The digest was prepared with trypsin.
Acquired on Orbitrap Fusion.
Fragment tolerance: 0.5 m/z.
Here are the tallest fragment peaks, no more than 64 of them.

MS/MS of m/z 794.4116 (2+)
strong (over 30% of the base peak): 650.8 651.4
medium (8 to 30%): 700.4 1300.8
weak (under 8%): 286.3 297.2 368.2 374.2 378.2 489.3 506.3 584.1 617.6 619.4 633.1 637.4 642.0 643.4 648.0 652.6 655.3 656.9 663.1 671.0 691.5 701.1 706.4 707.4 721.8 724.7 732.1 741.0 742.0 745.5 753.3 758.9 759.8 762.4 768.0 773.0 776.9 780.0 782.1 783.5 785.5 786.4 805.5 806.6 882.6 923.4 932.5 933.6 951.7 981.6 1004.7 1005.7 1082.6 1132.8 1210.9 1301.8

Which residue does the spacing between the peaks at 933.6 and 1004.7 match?
The gap comes to 71.1. The residue that fits is alanine (A), residue mass 71.0.

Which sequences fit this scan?
1. GMVPAQAQVSLQGSSK - 99%

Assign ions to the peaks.
y7 706.4; y9 933.6; y10 1004.7; y13 1300.8; y13²⁺ 650.8; y14²⁺ 700.4; b9 882.6; b11 1082.6; b12 1210.9; y13-H2O²⁺ 642.0; precursor-H2O²⁺ 785.5; y7+i 707.4; y10+i 1005.7; y13+i 1301.8

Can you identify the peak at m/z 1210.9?
The ion b12 gives the peak at m/z 1210.9; it corresponds to the first 12 residues (GMVPAQAQVSLQ), charge 1+.

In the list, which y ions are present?
y7, y9, y10, y13 and y14.